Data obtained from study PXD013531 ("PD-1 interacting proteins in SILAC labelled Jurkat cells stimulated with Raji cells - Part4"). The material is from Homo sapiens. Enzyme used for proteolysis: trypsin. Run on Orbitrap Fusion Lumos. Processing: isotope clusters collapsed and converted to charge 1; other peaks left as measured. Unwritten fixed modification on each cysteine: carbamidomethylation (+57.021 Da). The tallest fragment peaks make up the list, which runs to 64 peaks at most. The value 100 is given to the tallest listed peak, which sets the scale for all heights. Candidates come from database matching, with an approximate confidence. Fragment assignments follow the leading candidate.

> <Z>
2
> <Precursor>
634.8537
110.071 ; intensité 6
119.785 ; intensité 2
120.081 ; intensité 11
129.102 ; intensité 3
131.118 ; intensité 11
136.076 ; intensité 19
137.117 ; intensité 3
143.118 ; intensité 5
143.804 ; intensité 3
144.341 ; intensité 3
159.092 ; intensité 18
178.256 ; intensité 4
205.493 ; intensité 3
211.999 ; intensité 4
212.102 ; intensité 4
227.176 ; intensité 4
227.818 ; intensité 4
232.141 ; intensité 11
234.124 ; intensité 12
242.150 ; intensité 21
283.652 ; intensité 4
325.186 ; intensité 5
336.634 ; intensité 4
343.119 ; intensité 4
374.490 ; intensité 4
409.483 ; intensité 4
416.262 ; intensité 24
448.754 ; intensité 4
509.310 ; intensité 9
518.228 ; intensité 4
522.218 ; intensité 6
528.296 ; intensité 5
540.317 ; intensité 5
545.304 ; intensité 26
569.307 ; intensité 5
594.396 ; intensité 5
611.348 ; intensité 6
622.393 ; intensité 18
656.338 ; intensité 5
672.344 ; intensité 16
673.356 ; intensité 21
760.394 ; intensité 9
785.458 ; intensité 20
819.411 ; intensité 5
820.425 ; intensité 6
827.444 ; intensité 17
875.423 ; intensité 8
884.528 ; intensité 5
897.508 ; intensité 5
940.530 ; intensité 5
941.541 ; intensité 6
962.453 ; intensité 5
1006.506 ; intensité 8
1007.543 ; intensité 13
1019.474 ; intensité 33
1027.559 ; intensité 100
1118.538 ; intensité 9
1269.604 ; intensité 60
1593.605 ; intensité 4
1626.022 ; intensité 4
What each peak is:
137.12	y1-H2O
242.15	b2
528.30	y4
569.31	y10-H2O²⁺
827.44	y7
940.53	y8
941.54	y8 isotope
1027.56	y9
Match: LQSLDALLEMK[Label:13C(6)15N(2)], probability 65%
Neutral mass: 1267.693 Da